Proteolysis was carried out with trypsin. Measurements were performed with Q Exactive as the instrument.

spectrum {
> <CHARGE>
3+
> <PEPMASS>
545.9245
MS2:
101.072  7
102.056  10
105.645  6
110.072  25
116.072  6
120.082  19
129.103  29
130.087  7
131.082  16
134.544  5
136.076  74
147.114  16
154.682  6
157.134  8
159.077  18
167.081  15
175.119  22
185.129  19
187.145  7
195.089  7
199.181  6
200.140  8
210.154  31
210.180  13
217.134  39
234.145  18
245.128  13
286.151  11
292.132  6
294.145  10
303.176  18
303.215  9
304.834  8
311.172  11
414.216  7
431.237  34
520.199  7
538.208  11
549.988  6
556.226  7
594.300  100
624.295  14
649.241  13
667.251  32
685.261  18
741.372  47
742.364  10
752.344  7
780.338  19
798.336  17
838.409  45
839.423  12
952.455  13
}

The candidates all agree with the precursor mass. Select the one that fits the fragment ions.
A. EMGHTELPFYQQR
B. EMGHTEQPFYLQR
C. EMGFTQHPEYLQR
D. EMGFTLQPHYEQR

Option A. Matched b and y ion counts: 9 for A, 4 for B, 2 for C and 2 for D.

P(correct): 99%
Annotated peaks: 101.07 is imm Q | 102.06 is a1 | 110.07 is imm H | 120.08 is imm F | 136.08 is imm Y | 175.12 is y1 | 195.09 is internal GH | 217.13 is internal PF-28 | 245.13 is internal PF | 286.15 is y2-17 | 292.13 is internal YQ | 303.18 is y2 | 414.22 is y3-17 | 431.24 is y3 | 538.21 is b5-18 | 556.23 is b5 | 594.30 is y4 | 667.25 is b6-18 | 685.26 is b6 | 741.37 is y5 | 780.34 is b7-18 | 798.34 is b7 | 838.41 is y6